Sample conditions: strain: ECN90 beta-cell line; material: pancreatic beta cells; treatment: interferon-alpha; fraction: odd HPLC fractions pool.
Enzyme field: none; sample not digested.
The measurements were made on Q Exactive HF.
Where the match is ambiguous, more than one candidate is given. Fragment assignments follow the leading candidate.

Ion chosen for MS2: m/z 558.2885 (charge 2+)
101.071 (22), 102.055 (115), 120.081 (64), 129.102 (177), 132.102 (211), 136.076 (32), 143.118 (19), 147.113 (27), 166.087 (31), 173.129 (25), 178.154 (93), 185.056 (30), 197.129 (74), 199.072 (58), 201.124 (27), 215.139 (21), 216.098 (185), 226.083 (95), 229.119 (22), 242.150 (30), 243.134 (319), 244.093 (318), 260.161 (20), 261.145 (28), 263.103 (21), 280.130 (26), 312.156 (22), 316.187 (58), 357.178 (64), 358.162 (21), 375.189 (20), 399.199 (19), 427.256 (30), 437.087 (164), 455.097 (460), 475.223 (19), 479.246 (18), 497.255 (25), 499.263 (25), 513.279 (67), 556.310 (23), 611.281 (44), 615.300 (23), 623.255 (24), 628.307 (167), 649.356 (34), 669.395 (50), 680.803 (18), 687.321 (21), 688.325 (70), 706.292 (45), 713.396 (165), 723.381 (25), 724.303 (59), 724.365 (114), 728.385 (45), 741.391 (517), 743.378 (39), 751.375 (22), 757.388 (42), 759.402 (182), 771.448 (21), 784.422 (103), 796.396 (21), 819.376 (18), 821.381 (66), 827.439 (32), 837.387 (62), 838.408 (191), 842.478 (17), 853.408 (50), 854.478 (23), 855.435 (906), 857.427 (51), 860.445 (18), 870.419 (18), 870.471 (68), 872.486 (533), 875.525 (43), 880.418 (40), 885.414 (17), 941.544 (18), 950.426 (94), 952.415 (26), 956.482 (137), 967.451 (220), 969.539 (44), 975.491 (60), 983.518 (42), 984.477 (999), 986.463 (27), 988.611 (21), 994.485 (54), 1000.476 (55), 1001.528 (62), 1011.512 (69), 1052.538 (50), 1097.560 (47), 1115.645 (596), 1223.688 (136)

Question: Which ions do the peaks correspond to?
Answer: y1 +I 132.102; y2 +E 261.145; y3 +N 375.189; y6 +RDL 759.402; y7 +I 872.486; y8 +E 1001.528; b2 +NE 244.093; b3 +I 357.178; b4 +R 513.279; b5 +D 628.307; b6 +L 741.391; b7 +N 855.435; b8 +E 984.477; y2-H2O 243.134; y3-NH3 358.162; y7-H2O 854.478; y8-H2O 983.518; b2-H2O 226.083; b5-NH3 611.281; b6-H2O 723.381; b6-NH3 724.365; b7-NH3 838.408; b8-NH3 967.451; a2 216.098; a6 713.396; a7 827.439; a8 956.482; int(DL-CO) 201.124; int(DL) 229.119; int(RDLN) 499.263; immonium E 102.055

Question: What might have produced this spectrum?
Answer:
1) NEIRDLNEI - confident, 99%

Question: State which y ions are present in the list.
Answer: y1, y2, y3, y6, y7 and y8.

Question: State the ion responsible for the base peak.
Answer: Identity of m/z 984.477: b8 - the first 8 residues (NEIRDLNE), charge 1+.

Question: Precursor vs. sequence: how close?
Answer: Computed m/z 558.2882, giving +0.5 ppm error.